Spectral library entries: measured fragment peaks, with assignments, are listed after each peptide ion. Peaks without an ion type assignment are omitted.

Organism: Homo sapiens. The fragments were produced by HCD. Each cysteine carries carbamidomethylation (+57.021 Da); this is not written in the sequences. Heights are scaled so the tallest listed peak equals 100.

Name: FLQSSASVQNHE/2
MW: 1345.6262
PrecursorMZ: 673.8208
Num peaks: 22
101.071 47 immonium Q
110.071 17 immonium H
120.081 100 immonium F
159.077 10 SA internal
198.086 14 QS-18 internal
216.099 8 QS internal
233.165 81 a2
242.149 7 LQ internal
261.158 24 b2
285.119 23 y2
399.162 19 y3
510.198 7 y4-17
527.223 16 y4
534.740 23 y10-18(2+)
626.287 9 y5
713.319 24 y6
784.353 31 y7
871.388 30 y8
941.395 8 y9-17
958.425 50 y9
1069.461 30 y10-17
1086.479 8 y10
Posterior probability: 99%

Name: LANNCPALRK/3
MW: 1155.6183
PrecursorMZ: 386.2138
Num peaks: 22
129.103 21 y1-18
130.087 15 y1-17
133.043 16 immonium C(cam)
147.113 16 y1
157.134 26 a2
185.129 12 b2
186.088 10 AN internal
229.094 11 NN internal
300.131 9 ANN internal
303.214 8 y2
389.124 6 NNC internal
416.300 10 y3
429.736 7 y7(2+)
478.243 10 y8-17(2+)
486.756 15 y8(2+)
487.334 10 y4
513.763 9 y9-17(2+)
522.276 21 y9(2+)
567.364 6 y5-17
584.388 100 y5
744.419 24 y6
858.464 14 y7
Posterior probability: 99%

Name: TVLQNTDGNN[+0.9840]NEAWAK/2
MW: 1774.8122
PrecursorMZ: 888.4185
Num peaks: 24
101.072 6 immonium Q
129.103 26 y1-18
130.087 9 y1-17
147.113 23 y1
159.092 6 immonium W
173.129 97 a2
201.124 100 b2
216.099 6 NT internal
218.151 43 y2
242.150 49 LQ internal
243.107 5 QN internal
314.208 23 b3
404.229 20 y3
475.266 19 y4
604.301 8 y5
718.349 11 y6
722.807 21 y13-18(2+)
833.375 19 y7
1004.434 24 y9
1119.461 28 y10
1220.509 20 y11
1317.538 9 y12-17
1334.551 26 y12
1445.581 6 y13-17
Posterior probability: 90%
Could also be: TVLQNTDGNNN[+0.9840]EAWAK (5%)

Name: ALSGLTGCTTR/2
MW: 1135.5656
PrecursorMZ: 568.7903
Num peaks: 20
157.134 100 a2
159.076 5 TG internal
175.119 15 y1
185.128 37 b2
201.123 6 LS internal
215.138 5 LT internal
240.133 7 LSG-18 internal
258.144 16 LSG internal
272.161 6 b3
311.170 11 b4-18
329.182 7 b4
377.213 4 y3
537.244 7 y4
594.265 38 y5
677.296 5 y6-18
695.313 70 y6
808.399 12 y7
865.420 27 y8
934.438 5 y9-18
952.450 80 y9
Posterior probability: 99%